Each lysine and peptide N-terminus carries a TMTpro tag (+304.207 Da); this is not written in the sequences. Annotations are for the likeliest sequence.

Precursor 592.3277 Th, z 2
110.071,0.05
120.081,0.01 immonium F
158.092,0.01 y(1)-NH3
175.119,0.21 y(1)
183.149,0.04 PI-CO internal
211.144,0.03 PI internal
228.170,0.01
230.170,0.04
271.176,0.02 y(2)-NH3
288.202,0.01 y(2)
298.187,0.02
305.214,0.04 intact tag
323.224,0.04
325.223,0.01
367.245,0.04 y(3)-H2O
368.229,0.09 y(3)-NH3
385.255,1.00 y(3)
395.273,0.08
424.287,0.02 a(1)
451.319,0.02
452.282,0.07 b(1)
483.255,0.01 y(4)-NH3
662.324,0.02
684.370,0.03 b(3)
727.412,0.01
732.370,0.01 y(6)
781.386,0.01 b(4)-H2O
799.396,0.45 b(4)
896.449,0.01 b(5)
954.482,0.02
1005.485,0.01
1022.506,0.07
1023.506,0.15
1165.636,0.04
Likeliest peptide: FMTDPIR
Match probability: 99%
Lower-ranked matches: none close
Modifications: only the fixed ones | Elemental formula: C47[13C]7H87N11[15N]2O14S | Theoretical neutral mass: 1182.6392 Da | Precursor error: +1.4 ppm | Explained intensity: 78% | Bonds covered: 5 of 6 | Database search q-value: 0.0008 | Species: Mus musculus | Observed mass: 1182.641 Da

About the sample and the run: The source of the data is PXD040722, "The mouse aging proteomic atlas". The material is from Mus musculus. The peptides result from digestion with trypsin. Which instrument? Orbitrap Fusion Lumos.